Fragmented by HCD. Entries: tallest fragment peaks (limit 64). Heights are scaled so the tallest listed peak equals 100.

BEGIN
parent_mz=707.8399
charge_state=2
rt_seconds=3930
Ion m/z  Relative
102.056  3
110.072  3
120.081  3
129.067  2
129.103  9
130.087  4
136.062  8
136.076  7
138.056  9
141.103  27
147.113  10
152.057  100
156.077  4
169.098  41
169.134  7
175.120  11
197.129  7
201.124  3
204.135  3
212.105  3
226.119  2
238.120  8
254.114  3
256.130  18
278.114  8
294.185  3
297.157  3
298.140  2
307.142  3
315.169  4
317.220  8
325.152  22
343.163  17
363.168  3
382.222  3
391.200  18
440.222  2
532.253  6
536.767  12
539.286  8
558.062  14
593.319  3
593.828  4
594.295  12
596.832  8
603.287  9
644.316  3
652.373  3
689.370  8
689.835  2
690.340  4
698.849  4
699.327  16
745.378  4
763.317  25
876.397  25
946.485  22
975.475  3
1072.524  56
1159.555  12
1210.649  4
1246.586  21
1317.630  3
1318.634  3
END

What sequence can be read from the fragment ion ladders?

The precursor ion at m/z 707.8399 carries charge 2+, so its neutral mass is 1413.665 Da.

y fragments, read from the C-terminus, starting with one water and one proton (19.018):
y1 175.120: +156.102 = R
y ion 532.253: +357.133 = an unread stretch
y ion 603.287: +71.034 = A
y ion 763.317: +160.030 = C(+57.02)
y ion 876.397: +113.080 = L/I
y ion 975.475: +99.078 = V
y ion 1072.524: +97.049 = P
y ion 1159.555: +87.031 = S
y ion 1246.586: +87.031 = S
y ion 1317.630: +71.044 = A
Taking the last y ion from MH+ leaves 97.04 = P

b series, N-terminal residue first, counted from a proton (1.007):
b2 169.098: +168.091 = a gap that fits A + P (order open)
b3 256.130: +87.032 = S
b4 343.163: +87.033 = S
b5 440.222: +97.059 = P
b6 539.286: +99.064 = V
b7 652.373: +113.087 = L/I

The steps fix PASSPVLC[Carbamidomethyl]A[gap 357.133]R, where a mass stands for residues that they leave open. I and L are not distinguished.

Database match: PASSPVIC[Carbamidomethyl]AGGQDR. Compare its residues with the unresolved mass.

GGQD accounts for the 357.133 gap (calc. 357.128).
The whole peptide comes to 1413.667 Da, against 1413.665 measured.

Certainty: confident, 99%
Fragment annotation: 1072.524 is y10+; 169.098 is b2+; 141.103 is a2+; 763.317 is y7+; 876.397 is y8+; 325.152 is b4-H2O+; 1246.586 is y12+; 256.130 is b3+; 343.163 is b4+; 699.327 is prec-NH3++; 536.767 is y10++; 1159.555 is y11+; 175.120 is y1+; 603.287 is y6+; 539.286 is b6+; 238.120 is b3-H2O+; 197.129 is PV internal; 169.134 is PV-CO internal; 532.253 is y5+; 315.169 is a4+; 1318.634 is y13+ 13C; 1317.630 is y13+; 975.475 is y9+; 652.373 is b7+; 129.067 is AG internal; 440.222 is b5+